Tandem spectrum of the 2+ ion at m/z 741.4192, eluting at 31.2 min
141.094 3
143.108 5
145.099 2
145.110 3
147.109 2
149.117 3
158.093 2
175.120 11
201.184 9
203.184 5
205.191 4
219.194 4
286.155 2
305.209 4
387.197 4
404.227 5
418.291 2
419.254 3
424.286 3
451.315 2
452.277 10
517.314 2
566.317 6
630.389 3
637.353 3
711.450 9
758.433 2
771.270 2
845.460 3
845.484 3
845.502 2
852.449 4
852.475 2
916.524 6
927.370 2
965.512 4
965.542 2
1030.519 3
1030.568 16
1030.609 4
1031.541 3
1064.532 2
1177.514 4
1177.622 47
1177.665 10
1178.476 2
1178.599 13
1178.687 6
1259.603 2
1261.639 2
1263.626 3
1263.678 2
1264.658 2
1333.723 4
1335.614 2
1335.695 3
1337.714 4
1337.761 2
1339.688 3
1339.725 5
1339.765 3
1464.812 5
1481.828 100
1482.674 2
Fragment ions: 175.120 is y1+ +R; 404.227 is y3+ +TQ; 517.314 is y4+ +I; 630.389 is y5+ +L; 845.484 is y7+ +SQ; 916.524 is y8+ +A; 1030.568 is y9+ +N; 452.277 is b1+ +(+304.21)-F; 566.317 is b2+ +N; 637.353 is b3+ +A; 852.449 is b5+ +SQ; 965.542 is b6+ +L; 158.093 is y1-NH3+; 286.155 is y2-NH3+; 387.197 is y3-NH3+; 424.286 is a1+
Plausible peptides: {"(+304.21)-FNASQLITQR": "secure, 99%"}
Theoretical neutral mass: 1480.8305 Da
Precursor mass error: -4.5 ppm
Explained intensity: 21%
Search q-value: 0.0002
Source protein: Prohibitin (PHB2, A0ABI7YP75)
Residues the ladder does not order: S4-Q5, T8-Q9

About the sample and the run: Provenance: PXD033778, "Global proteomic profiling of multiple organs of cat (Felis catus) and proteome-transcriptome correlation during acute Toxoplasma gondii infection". Material from Felis catus was analysed. Tissue lysed in urea/thiourea, trypsin digestion, 8-plex iTRAQ labelling, SCX into 20 fractions, nanoLC on C18, TripleTOF 5600 data-dependent acquisition. Conditions of this sample: time: 7 days post-infection. The protein sample was treated with trypsin for digestion. MS/MS acquired on TripleTOF 5600.